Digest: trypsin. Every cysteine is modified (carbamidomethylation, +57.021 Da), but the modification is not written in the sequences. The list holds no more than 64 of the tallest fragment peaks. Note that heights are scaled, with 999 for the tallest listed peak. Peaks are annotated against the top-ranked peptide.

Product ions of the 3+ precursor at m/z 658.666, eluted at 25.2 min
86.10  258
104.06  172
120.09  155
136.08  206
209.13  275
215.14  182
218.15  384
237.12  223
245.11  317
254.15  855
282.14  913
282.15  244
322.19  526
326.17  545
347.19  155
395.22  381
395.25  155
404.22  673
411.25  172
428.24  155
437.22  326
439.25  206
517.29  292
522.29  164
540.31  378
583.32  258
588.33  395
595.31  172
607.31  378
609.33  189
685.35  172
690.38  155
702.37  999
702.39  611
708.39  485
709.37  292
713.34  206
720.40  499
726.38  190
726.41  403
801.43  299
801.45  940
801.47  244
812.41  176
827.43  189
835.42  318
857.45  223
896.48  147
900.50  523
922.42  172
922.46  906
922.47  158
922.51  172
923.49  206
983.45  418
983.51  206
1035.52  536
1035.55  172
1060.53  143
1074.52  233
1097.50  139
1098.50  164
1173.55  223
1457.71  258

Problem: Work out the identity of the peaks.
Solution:
y2 +AK: 218.15
y3 +E: 347.19
y4 +G: 404.22
y5 +L: 517.29
y6 +A: 588.33
y7 +N: 702.37
y8 +V: 801.45
y10 +CV: 1060.53
b5: 540.31
b7 +SV: 726.41
b8 +M: 857.45
b11 +GCV: 1173.55
b14 +VNA: 1457.71
y7-17: 685.35
b5-18: 522.29
b6-18: 609.33
b7-18: 708.39
internal PLD: 326.17

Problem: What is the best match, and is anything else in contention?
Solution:
1. TPLDISVMGCVVNALGEAK, probability 0.99

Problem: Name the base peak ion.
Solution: m/z: 702.37 | Ion: y7 | Description: the last 7 residues (NALGEAK), charge 1+